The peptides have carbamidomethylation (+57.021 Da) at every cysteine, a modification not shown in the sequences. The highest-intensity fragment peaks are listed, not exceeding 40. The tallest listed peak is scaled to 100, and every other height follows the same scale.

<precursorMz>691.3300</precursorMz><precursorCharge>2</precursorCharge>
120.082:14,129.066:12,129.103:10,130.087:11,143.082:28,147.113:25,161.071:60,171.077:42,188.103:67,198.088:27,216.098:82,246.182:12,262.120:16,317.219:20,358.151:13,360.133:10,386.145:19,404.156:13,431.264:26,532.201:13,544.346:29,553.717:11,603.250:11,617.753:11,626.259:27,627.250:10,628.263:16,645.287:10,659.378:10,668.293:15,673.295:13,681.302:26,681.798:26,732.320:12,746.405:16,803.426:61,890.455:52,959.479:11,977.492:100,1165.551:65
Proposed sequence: (+42.01)-NTFSSGSDLNAVK (prob. 90%)
PTMs: acetylation on the N-terminus; Molecular formula: C58H92N16O23; Error: -4.8 ppm; Cleavages seen: 10 of 12
Fragment annotation:
ion	m/z
immonium F	120.082
a1	129.066
y1-H2O	129.103
y1-NH3	130.087
y1	147.113
y2	246.182
y3	317.219
y4	431.264
y5	544.346
y6	659.378
y7	746.405
y8	803.426
y9	890.455
y10-H2O	959.479
y10	977.492

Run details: Species sampled: Homo sapiens. Proteins were proteolysed with trypsin. Note that fragmentation was by HCD.